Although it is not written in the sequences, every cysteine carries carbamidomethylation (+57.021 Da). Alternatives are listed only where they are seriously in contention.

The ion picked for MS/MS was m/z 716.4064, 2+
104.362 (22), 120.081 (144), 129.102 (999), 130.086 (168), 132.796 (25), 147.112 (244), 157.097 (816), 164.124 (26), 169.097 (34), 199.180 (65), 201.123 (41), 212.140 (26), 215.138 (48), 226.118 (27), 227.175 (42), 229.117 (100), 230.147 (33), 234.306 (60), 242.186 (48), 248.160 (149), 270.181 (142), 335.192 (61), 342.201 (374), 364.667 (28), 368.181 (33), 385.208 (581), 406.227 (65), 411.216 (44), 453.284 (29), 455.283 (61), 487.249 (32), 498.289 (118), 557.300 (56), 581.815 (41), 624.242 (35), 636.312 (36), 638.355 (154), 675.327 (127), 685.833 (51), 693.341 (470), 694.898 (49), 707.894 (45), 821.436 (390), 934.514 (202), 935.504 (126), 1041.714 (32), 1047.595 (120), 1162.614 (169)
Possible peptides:
1. (carb)-ILDLLKGTEASTK - firm
Modified residues: carbamylation on the N-terminus | Monoisotopic mass: 1430.7981 Da | Precursor error: +0.1 ppm | Backbone bonds with an ion: 11 of 12 | Protein's organism: Homo sapiens | Measured neutral mass: 1430.798 Da | Residues whose order the peaks leave open: T8-E9
Labelled peaks:
104.362 22 ?
120.081 144 ?
129.102 999 a1
130.086 168 y1-NH3
132.796 25 ?
147.112 244 y1
157.097 816 b1
164.124 26 ?
169.097 34 ?
199.180 65 int(LL-CO)
201.123 41 int(LD-CO)
212.140 26 ?
215.138 48 ?
226.118 27 ?
227.175 42 int(LL)
229.117 100 int(LD)
230.147 33 y2-H2O
234.306 60 ?
242.186 48 a2
248.160 149 y2
270.181 142 b2
335.192 61 y3
342.201 374 int(LDL)
364.667 28 ?
368.181 33 ?
385.208 581 b3
406.227 65 y4
411.216 44 y8++
453.284 29 ?
455.283 61 int(LDLL)
487.249 32 ?
498.289 118 b4
557.300 56 ?
581.815 41 y11++
624.242 35 ?
636.312 36 y6
638.355 154 y12++
675.327 127 y7-H2O
685.833 51 ?
693.341 470 y7
694.898 49 ?
707.894 45 p-NH3++
821.436 390 y8
934.514 202 y9
935.504 126 ?
1041.714 32 ?
1047.595 120 y10
1162.614 169 y11

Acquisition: The material is from Homo sapiens. Recorded for this sample: material: lung tissue; clinical group: lung squamous cell carcinoma tumor; method: label-free LC-MS/MS, Q Exactive, basic reversed-phase fractionation; fraction: bRPLC fraction 03. The enzyme used for digestion was trypsin. Fragmentation: HCD.